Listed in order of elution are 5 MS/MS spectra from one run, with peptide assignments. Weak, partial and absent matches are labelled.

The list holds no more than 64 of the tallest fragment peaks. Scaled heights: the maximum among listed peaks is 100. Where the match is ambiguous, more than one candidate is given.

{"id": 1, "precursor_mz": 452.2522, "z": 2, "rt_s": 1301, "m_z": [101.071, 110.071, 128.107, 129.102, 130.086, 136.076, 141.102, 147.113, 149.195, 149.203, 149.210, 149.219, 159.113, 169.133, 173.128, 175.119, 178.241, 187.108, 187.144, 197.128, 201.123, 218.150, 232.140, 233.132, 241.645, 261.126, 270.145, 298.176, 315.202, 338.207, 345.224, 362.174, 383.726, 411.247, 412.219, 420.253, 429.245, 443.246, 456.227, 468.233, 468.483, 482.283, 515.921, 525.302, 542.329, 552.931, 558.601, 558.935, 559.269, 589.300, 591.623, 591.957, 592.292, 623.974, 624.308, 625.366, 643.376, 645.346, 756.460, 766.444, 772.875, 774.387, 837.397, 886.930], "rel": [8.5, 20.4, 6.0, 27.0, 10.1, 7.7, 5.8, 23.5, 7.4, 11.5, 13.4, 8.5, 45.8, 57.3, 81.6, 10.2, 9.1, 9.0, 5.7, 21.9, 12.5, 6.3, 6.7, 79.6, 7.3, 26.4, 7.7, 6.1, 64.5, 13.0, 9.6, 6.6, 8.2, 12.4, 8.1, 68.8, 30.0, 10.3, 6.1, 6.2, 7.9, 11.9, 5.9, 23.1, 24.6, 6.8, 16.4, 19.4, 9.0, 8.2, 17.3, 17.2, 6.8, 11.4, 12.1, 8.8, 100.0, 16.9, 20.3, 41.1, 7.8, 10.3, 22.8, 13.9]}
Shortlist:
1. M[+15.9949]LTINPAK: firm, 99%
Chemical formula: C39H70N10O12S | Bonds covered: 7 of 7
Annotation:
m/z 129.10: y1-H2O
m/z 130.09: y1-NH3
m/z 147.11: y1
m/z 197.13: b2-CH4SO
m/z 201.12: y2-NH3
m/z 218.15: y2
m/z 233.13: a2
m/z 261.13: b2
m/z 298.18: y3-NH3
m/z 315.20: y3
m/z 362.17: b3
m/z 412.22: y4-NH3
m/z 420.25: p-CH4SO²⁺
m/z 429.25: y4
m/z 443.25: p-H2O²⁺
m/z 525.30: y5-NH3
m/z 542.33: y5
m/z 589.30: b5
m/z 625.37: y6-H2O
m/z 643.38: y6
m/z 756.46: y7
Probably mixed in: TVSVPVEGRPHGEHEYHLGR [z=5] - y1 175.12, y2 232.14, y3 345.22, y4 482.28, y5 645.35, y6 774.39

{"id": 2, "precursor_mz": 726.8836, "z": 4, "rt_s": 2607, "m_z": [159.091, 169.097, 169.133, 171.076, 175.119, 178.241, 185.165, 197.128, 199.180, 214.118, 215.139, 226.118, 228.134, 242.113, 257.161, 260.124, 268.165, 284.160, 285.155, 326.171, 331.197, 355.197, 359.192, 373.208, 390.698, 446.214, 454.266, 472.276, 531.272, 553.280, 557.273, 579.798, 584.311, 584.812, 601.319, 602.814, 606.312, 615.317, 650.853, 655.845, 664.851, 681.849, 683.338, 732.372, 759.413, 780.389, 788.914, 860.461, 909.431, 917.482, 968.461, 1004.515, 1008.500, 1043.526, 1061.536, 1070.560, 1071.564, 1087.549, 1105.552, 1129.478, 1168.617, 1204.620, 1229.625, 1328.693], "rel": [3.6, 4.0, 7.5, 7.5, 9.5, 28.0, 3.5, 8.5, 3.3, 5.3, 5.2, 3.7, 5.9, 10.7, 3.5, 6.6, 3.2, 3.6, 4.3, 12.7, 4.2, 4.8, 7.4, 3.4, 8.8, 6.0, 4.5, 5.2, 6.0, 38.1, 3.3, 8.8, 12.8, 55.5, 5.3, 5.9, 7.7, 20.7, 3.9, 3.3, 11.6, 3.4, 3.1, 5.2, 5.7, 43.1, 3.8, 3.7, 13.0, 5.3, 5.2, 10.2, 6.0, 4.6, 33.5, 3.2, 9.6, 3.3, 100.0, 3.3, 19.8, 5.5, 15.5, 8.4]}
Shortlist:
1. VQLRFDTGSGPAVLTSAVPVEPGQWHR: firm, 99%
Chemical formula: C130H202N38O38 | Bonds covered: 18 of 26
Annotation:
m/z 159.09: Imm-W
m/z 169.10: int PA
m/z 169.13: int VP-CO
m/z 175.12: y1
m/z 197.13: int VP
m/z 215.14: int LT
m/z 226.12: int GPA
m/z 228.13: b2
m/z 242.11: int SGP
m/z 260.12: int TSA
m/z 268.17: int PAV
m/z 326.17: int PVE
m/z 355.20: int SAVP
m/z 359.19: int TSAV
m/z 373.21: int LTSA
m/z 390.70: y6²⁺
m/z 446.21: y7-H2O²⁺
m/z 531.27: b10²⁺
m/z 553.28: y9²⁺
m/z 579.80: b11²⁺
m/z 602.81: y10²⁺
m/z 606.31: b12-H2O²⁺
m/z 615.32: b12²⁺
m/z 655.85: b13-H2O²⁺
m/z 664.85: b13²⁺
m/z 681.85: y12²⁺
m/z 683.34: y5
m/z 732.37: y13²⁺
m/z 759.41: b6
m/z 780.39: y6
m/z 788.91: y14²⁺
m/z 860.46: b7
m/z 909.43: y7
m/z 917.48: b8
m/z 1004.52: b9
m/z 1008.50: y8
m/z 1043.53: b10-H2O
m/z 1061.54: b10
m/z 1087.55: y9-H2O
m/z 1105.55: y9
m/z 1204.62: y10
m/z 1229.63: b12
m/z 1328.69: b13

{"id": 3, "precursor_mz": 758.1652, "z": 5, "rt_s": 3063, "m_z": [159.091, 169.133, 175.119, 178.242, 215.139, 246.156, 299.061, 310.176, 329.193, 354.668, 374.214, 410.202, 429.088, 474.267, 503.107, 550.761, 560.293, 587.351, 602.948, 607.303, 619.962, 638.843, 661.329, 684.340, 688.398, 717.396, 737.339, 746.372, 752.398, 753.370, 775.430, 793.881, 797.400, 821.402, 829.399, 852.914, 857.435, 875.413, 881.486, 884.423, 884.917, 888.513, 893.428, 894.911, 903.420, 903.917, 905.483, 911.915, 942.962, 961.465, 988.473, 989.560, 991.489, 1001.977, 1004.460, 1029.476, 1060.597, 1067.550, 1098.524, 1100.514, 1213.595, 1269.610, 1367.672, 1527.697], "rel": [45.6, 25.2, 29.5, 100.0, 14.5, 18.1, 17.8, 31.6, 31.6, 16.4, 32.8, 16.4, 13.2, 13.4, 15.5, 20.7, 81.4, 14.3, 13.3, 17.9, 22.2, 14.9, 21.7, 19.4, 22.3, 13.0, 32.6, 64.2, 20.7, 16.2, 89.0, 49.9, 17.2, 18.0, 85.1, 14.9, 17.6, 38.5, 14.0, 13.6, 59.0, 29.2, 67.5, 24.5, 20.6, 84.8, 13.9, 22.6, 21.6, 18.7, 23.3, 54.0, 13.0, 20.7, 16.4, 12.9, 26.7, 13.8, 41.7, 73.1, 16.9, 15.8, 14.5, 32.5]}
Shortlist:
1. LGSNDKEIMKELM[+15.9949]ENGPVQALM[+15.9949]EVHEDFFLYK: fair, 75%
2. LGSNDKEIM[+15.9949]KELMENGPVQALM[+15.9949]EVHEDFFLYK: speculative, 15%
Annotation for the leading candidate:
m/z 310.18: y2
m/z 661.33: y16³⁺
m/z 717.40: y5
m/z 737.34: y11²⁺
m/z 753.37: b13²⁺
m/z 793.88: y12²⁺
m/z 797.40: y13-CH4SO²⁺
m/z 829.40: y13²⁺
m/z 857.44: b8
m/z 884.42: y14-H2O²⁺
m/z 884.92: y14-NH3²⁺
m/z 893.43: y14²⁺
m/z 894.91: b16-NH3²⁺
m/z 903.42: b16²⁺
m/z 942.96: y15²⁺
m/z 961.47: y7
m/z 988.47: b9
m/z 991.49: y16²⁺
m/z 1098.52: y8
Probably mixed in: FGDVLHVIDASDEEWWQAR [z=3] - y1 175.12, y2 246.16, y3 374.21, y4 560.29, y5 746.37, y6 875.41, b8 881.49, y7 1004.46, b10 1067.55, b12 1269.61, b14 1527.70

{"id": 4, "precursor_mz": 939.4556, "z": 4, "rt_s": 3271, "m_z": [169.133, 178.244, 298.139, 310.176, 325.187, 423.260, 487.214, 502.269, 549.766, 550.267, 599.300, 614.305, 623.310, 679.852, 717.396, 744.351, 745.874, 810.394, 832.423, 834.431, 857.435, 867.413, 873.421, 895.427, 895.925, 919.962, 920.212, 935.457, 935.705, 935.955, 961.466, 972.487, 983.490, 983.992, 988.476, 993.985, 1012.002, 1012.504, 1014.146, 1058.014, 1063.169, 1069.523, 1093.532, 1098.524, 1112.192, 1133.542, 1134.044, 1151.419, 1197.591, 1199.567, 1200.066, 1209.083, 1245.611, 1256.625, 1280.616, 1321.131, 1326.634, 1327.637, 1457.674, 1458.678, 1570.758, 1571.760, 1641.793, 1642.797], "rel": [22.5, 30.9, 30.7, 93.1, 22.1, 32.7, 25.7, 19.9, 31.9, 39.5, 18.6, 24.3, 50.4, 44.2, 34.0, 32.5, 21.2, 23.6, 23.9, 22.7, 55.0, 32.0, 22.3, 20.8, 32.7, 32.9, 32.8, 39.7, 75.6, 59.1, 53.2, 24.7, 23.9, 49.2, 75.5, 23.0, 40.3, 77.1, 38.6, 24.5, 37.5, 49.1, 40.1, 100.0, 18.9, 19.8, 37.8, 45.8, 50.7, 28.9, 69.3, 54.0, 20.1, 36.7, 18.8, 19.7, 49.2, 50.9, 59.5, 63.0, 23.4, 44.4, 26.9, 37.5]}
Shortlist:
1. LGSNDKEIMKELMENGPVQALMEVHEDFFLYK: firm, 99%
Chemical formula: C167H260N40O52S3 | Bonds covered: 20 of 31
Annotation:
m/z 310.18: y2
m/z 325.19: int PVQ
m/z 423.26: y3
m/z 487.21: b5
m/z 502.27: int KEIM
m/z 549.77: y8²⁺
m/z 550.27: y8²⁺ iso1
m/z 599.30: y9²⁺
m/z 614.31: b11-H2O²⁺
m/z 623.31: b11²⁺
m/z 679.85: b12²⁺
m/z 717.40: y5
m/z 744.35: b7
m/z 810.39: b22³⁺
m/z 832.42: y6
m/z 857.44: b8
m/z 895.43: b16²⁺
m/z 895.93: b16²⁺ iso1
m/z 961.47: y7
m/z 983.49: y16²⁺
m/z 983.99: y16²⁺ iso1
m/z 988.48: b9
m/z 1012.00: y17²⁺
m/z 1012.50: y17²⁺ iso1
m/z 1098.52: y8
m/z 1133.54: y19²⁺
m/z 1134.04: y19²⁺ iso1
m/z 1197.59: y9
m/z 1245.61: b11
m/z 1326.63: y10
m/z 1327.64: y10 iso1
m/z 1457.67: y11
m/z 1458.68: y11 iso1
m/z 1570.76: y12
m/z 1571.76: y12 iso1
m/z 1641.79: y13
m/z 1642.80: y13 iso1

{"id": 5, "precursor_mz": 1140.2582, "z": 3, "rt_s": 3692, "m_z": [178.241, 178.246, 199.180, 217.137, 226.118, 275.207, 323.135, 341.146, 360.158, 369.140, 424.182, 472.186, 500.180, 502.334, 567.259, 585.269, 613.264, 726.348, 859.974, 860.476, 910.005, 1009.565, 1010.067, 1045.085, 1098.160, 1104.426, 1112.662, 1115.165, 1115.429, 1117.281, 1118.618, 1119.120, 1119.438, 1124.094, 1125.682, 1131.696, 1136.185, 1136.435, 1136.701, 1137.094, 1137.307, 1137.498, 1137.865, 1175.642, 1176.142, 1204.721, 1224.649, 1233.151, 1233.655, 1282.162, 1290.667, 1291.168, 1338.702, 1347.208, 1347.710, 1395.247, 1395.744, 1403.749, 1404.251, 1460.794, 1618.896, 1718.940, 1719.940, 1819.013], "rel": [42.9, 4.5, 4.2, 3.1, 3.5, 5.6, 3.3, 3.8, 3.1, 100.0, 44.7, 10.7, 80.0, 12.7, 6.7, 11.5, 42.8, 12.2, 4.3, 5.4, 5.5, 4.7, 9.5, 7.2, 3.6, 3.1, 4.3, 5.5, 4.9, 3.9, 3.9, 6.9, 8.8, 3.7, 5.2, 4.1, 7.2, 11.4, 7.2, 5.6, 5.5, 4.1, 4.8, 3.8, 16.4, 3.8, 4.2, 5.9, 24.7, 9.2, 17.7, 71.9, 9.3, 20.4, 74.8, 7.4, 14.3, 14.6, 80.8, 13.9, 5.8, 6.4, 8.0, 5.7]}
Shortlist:
1. [-17.0265]-QAADMILLDDNFASIVTGVEEGRLIFDNLKK: good, 90%
Chemical formula: C152H244N38O49S | Bonds covered: 13 of 30
Annotation:
m/z 226.12: a3
m/z 275.21: y2
m/z 341.15: a4
m/z 360.16: int DMI
m/z 369.14: b4
m/z 472.19: a5
m/z 500.18: b5
m/z 502.33: y4
m/z 585.27: a6
m/z 613.26: b6
m/z 726.35: b7
m/z 859.97: y15²⁺
m/z 860.48: y15²⁺ iso1
m/z 1009.57: y18²⁺
m/z 1010.07: y18²⁺ iso1
m/z 1045.09: y19²⁺
m/z 1118.62: y20²⁺
m/z 1119.12: y20²⁺ iso1
m/z 1175.64: y21²⁺
m/z 1224.65: y22-NH3²⁺
m/z 1233.15: y22²⁺
m/z 1282.16: y23-NH3²⁺
m/z 1290.67: y23²⁺
m/z 1338.70: y24-NH3²⁺
m/z 1347.21: y24²⁺
m/z 1395.25: y25-NH3²⁺
m/z 1395.74: y25-NH3²⁺ iso1
m/z 1403.75: y25²⁺
m/z 1718.94: y15
m/z 1719.94: y15 iso1

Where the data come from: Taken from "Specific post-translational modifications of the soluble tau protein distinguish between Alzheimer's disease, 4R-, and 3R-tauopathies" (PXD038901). The sample was sourced from Homo sapiens. Sarkosyl fractionation of cortex; soluble tau immunoprecipitated (HJ8.7), insoluble pellet urea-solubilised; trypsin digestion; nanoLC C18, Orbitrap Fusion Lumos, DDA HCD for PTMs and SureQuant PRM with AQUA peptides for isoforms. Sample conditions: material: post mortem brain cortex. Cleaved with trypsin. Run on Orbitrap Fusion Lumos, fragmented with HCD.